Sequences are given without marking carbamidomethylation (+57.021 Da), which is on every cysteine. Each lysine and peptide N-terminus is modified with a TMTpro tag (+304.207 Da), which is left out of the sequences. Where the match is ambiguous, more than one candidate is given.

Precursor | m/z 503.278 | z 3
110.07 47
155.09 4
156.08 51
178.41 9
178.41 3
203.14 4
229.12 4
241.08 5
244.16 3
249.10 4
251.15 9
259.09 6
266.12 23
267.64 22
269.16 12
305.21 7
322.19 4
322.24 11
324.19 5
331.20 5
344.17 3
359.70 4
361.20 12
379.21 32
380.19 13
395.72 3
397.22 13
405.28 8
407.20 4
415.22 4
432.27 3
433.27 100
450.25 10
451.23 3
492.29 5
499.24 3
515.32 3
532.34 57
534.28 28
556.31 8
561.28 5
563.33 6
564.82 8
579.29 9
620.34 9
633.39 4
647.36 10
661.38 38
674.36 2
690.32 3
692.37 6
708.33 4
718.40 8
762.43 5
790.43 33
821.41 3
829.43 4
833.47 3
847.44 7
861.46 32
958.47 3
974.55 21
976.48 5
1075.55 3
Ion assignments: {"110.07": "imm(H)", "156.08": "y1", "229.12": "internal VE", "241.08": "internal EE-H2O", "251.15": "y2-H2O", "259.09": "internal EE", "266.12": "internal HQ", "267.64": "y4++", "269.16": "y2", "305.21": "whole tag", "322.19": "internal ALH", "324.19": "y5++", "359.70": "y6++", "379.21": "y3-H2O", "380.19": "y3-NH3", "397.22": "y3", "405.28": "a1", "415.22": "y7-H2O++", "433.27": "b1", "450.25": "internal ALHQ", "451.23": "internal EALH", "492.29": "internal LHQL", "515.32": "b2-NH3", "532.34": "b2", "534.28": "y4", "556.31": "b7++", "620.34": "b8++", "633.39": "a3", "647.36": "y5", "661.38": "b3", "718.40": "y6", "762.43": "a4", "790.43": "b4", "829.43": "y7-H2O", "833.47": "a5", "847.44": "y7", "861.46": "b5", "958.47": "y8-H2O", "974.55": "b6", "976.48": "y8", "1075.55": "y9"}
Best hit: QVEEALHQLH - secure
Mods: only the fixed ones; Theoretical neutral mass: 1506.8115 Da; Explained intensity: 85%; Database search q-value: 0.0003; Protein: 26S proteasome non-ATPase regulatory subunit 9 (PSMD9, O00233); Residues: 92-101; Protein's organism: Homo sapiens; Observed mass: 1506.812 Da; Termini: one end was not made by the enzyme

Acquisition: Derived from Homo sapiens. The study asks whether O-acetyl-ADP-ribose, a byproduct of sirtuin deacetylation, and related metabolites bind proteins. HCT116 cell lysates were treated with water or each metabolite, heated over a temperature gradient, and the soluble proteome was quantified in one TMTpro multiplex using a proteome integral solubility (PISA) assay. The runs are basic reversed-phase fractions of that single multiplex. Sample conditions: strain: HCT116; material: cell lysate; extract: soluble fraction after 48-58 °C heat gradient; multiplexed treatments: water control, O-acetyl-ADP-ribose, ADP-ribose, nicotinamide, NAD, AMP (1 mM each). Digestion enzyme: trypsin. Measured on Orbitrap Fusion Lumos (HCD).